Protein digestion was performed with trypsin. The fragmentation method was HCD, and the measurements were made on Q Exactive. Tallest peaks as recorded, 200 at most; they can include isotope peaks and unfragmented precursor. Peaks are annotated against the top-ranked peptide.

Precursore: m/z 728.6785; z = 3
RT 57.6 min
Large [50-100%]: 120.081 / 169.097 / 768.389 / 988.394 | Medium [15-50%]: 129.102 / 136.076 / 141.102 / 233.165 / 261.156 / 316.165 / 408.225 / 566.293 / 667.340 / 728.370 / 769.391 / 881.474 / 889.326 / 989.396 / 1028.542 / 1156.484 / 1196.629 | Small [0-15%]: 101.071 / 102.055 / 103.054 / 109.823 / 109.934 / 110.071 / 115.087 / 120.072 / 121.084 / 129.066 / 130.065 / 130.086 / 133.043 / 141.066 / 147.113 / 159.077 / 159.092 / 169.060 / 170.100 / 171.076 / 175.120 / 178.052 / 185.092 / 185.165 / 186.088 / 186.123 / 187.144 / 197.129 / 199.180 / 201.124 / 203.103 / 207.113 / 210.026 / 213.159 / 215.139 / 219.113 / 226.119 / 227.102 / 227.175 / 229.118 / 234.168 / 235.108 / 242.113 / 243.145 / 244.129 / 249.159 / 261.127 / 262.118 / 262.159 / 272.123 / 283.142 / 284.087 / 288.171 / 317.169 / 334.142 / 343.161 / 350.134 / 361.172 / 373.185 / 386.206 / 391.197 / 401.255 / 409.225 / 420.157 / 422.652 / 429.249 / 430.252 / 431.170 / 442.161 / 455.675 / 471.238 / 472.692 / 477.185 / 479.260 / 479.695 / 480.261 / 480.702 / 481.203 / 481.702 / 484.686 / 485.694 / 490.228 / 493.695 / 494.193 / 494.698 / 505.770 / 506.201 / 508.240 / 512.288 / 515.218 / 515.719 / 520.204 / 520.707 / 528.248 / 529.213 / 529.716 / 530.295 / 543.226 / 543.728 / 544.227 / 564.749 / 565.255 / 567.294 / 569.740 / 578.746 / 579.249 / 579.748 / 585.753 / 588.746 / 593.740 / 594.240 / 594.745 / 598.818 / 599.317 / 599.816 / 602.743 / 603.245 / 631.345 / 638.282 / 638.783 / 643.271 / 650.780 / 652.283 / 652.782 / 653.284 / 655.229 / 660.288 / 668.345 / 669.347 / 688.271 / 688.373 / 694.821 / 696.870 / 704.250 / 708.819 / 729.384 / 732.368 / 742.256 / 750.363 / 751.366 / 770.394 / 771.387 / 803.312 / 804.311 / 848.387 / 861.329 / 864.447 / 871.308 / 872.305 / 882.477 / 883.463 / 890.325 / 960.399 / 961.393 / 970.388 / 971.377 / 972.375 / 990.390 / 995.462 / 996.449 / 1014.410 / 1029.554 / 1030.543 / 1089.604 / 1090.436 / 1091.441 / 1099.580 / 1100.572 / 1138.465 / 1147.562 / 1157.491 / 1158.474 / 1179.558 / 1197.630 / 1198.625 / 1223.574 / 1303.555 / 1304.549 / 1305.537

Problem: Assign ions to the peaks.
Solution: 147.113 (y1 +K) | 261.156 (y2 +N) | 408.225 (y3 +F) | 479.260 (y4 +A) | 566.293 (y5 +S) | 667.340 (y6 +T) | 768.389 (y7 +T) | 881.474 (y8 +I) | 1028.542 (y9 +F) | 1099.580 (y10 +A) | 1196.629 (y11 +P) | 598.818 (y11++) | 186.088 (b2 +GQ) | 655.229 (b6) | 742.256 (b7 +S) | 889.326 (b8 +F) | 988.394 (b9 +V) | 543.226 (b10++ +P) | 1156.484 (b11 +A) | 578.746 (b11++) | 1303.555 (b12 +F) | 652.283 (b12++) | 708.819 (b13++ +I) | 129.102 (y1-H2O) | 130.086 (y1-NH3) | 243.145 (y2-H2O) | 244.129 (y2-NH3) | 391.197 (y3-NH3) | 864.447 (y8-NH3) | 505.770 (y9-H2O++) | 169.060 (b2-NH3) | 284.087 (b3-NH3) | 871.308 (b8-H2O) | 970.388 (b9-H2O) | 971.377 (b9-NH3) | 485.694 (b9-H2O++) | 1138.465 (b11-H2O) | 569.740 (b11-H2O++) | 643.271 (b12-H2O++) | 861.329 (a8) | 960.399 (a9) | 141.066 (SA-H2O internal) | 141.102 (PA-CO internal) | 159.077 (SA internal) | 169.097 (PA internal) | 185.092 (TT-H2O internal) | 187.144 (IT-CO internal) | 197.129 (VP internal) | 203.103 (TT internal) | 215.139 (IT internal) | 219.113 (AF internal) | 262.118 (FN internal) | 316.165 (PAF internal) | 361.172 (TTSA internal) | 429.249 (PAFI internal) | 471.238 (HSFV internal) | 530.295 (PAFIT internal) | 101.071 (imm. Q) | 110.071 (imm. H) | 120.081 (imm. F) | 133.043 (imm. C(cam)) | 121.084 (imm. F 13C) | 170.100 (PA internal 13C) | 262.159 (y2 13C) | 317.169 (PAF internal 13C) | 409.225 (y3 13C) | 430.252 (PAFI internal 13C) | 480.261 (y4 13C) | 543.728 (b10++ 13C) | 544.227 (b10++ 13C2) | 567.294 (y5 13C) | 579.249 (b11++ 13C) | 579.748 (b11++ 13C2) | 599.317 (y11++ 13C) | 599.816 (y11++ 13C2) | 652.782 (b12++ 13C) | 653.284 (b12++ 13C2) | 668.345 (y6 13C) | 669.347 (y6 13C2) | 769.391 (y7 13C) | 770.394 (y7 13C2) | 872.305 (b8-H2O 13C) | 882.477 (y8 13C) | 890.325 (b8 13C) | 972.375 (b9-NH3 13C) | 989.396 (b9 13C) | 1029.554 (y9 13C) | 1157.491 (b11 13C) | 1197.630 (y11 13C) | 1198.625 (y11 13C2) | 1304.549 (b12 13C)

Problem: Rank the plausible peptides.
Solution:
* GQDC[+57.0215]GHSFVPAFITTSAFNK, probability 0.99
Probably mixed in: AYDLFC[+57.0215]GLDQQK [z=2] - 235.108 (b2) | 350.134 (b3) | 631.345 (y5) | 995.462 (y8) | 1223.574 (y10)